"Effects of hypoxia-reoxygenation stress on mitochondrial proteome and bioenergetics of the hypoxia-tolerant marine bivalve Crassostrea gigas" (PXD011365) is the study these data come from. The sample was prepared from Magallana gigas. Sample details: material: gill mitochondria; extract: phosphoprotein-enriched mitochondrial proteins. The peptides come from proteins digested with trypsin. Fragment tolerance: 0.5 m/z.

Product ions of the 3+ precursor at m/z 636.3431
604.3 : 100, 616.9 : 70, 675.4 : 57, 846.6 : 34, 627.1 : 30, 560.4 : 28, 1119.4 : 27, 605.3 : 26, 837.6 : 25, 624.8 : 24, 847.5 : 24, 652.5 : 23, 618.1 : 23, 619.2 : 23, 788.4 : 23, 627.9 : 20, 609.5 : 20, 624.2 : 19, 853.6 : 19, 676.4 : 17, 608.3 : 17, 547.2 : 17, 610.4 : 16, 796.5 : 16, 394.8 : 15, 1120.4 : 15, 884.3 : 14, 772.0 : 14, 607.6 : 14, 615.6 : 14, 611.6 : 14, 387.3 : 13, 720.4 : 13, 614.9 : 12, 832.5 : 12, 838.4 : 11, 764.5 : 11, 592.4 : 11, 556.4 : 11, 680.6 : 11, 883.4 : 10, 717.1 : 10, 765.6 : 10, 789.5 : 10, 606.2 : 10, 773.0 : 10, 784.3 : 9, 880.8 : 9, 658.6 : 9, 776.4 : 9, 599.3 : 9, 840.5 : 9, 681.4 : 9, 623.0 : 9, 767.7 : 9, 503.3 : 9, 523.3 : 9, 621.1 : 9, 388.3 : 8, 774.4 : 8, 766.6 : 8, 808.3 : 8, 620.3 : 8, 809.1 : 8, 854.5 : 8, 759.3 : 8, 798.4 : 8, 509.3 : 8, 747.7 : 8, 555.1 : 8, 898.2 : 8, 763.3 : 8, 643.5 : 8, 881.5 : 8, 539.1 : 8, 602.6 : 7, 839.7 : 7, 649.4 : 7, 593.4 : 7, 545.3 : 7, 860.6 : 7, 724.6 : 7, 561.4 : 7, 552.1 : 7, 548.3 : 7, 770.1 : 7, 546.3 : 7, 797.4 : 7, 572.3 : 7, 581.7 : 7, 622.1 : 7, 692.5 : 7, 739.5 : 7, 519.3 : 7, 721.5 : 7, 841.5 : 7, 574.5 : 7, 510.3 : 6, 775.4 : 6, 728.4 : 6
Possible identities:
- DVTGTVDNFGLIAGSIISK, probability 0.99
Calculated monoisotopic mass: 1906.0048 Da | Precursor mass error: +1.4 ppm | Observed mass: 1906.007 Da | Stretches of unproven order: D1-V2, G4-L11, S15-I17, S18-K19
Marked peaks:
394.8  y8++
547.2  y5
548.3  y5 isotope
560.4  b11++
604.3  y6
605.3  y6 isotope
616.9  b12++
652.5  b13++
675.4  y7
676.4  y7 isotope
784.3  b8-H2O
788.4  y8
789.5  y8 isotope
796.5  y16++
837.6  b17++
846.6  y17++
1119.4  b11
1120.4  b11 isotope